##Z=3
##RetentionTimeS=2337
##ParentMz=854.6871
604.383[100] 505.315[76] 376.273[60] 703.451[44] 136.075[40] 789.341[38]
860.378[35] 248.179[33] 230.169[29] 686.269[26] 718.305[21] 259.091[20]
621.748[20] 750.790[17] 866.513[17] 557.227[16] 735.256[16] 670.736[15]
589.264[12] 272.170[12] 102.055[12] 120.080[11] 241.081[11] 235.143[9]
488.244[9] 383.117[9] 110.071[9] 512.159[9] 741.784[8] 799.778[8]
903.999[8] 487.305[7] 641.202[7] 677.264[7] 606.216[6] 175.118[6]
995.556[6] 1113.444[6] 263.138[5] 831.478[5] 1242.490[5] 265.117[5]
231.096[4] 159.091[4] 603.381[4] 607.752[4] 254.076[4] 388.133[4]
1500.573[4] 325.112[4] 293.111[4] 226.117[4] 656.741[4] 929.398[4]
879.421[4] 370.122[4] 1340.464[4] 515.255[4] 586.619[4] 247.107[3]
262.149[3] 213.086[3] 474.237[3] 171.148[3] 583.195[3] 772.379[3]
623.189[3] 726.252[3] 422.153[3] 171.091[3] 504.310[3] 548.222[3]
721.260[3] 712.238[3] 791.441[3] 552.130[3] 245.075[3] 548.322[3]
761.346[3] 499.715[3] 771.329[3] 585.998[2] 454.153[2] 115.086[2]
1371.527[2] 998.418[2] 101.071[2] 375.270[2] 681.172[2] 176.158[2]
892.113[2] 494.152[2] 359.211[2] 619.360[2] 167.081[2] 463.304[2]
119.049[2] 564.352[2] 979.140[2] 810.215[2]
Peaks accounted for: 102.06 imm E | 136.08 imm Y | 230.17 tag ion | 231.10 internal-EE-CO | 235.14 internal-YV-CO | 241.08 internal-EE-H2O | 245.08 internal-DE | 259.09 internal-EE | 263.14 internal-YV | 265.12 internal-EY-CO | 293.11 internal-EY | 359.21 b1 | 370.12 internal-EEE-H2O | 376.27 y1 | 388.13 internal-EEE | 422.15 internal-EEY | 474.24 b2 | 487.31 y2-H2O | 505.32 y2 | 589.26 b3 | 604.38 y3 | 703.45 y4 | 718.31 b4 | 761.35 a5 | 771.33 b5-H2O | 789.34 b5 | 860.38 b6 | 866.51 y5 | 929.40 b7-H3PO4 | 995.56 y6 | 1340.46 b10-H3PO4
Possible identities:
#1 [TMT6plex]-EDDEAAS[Phospho]S[Phospho]DEEEYVVEK[TMT6plex] (0.99)
Modified residues: a TMT 6/10/11-plex tag on the N-terminus, phosphorylation on S7, phosphorylation on S8 and a TMT 6/10/11-plex tag on K17
Formula: C95[13C]8H160N20[15N]2O49P2
Share of listed intensity explained: 59%
Protein match: Chromobox protein homolog 5 isoform X1 (cbx5, A0AC58IK64)
Protein positions: 9-25
Measured neutral mass: 2561.039 Da
Residues the ladder does not order: S7-E11

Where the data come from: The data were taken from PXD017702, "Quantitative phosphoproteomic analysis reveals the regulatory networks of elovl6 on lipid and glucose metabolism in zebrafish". Source organism: Danio rerio. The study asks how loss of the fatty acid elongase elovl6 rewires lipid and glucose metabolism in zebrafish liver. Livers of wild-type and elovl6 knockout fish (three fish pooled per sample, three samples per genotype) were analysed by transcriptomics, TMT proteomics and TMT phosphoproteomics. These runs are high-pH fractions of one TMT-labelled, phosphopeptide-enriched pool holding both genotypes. Recorded for this sample: material: liver; extract: IMAC phosphopeptide enrichment; tmt mix: wild type and elovl6 knockout livers. The peptides come from proteins digested with trypsin. Note that the data were acquired on Q Exactive Plus with HCD fragmentation.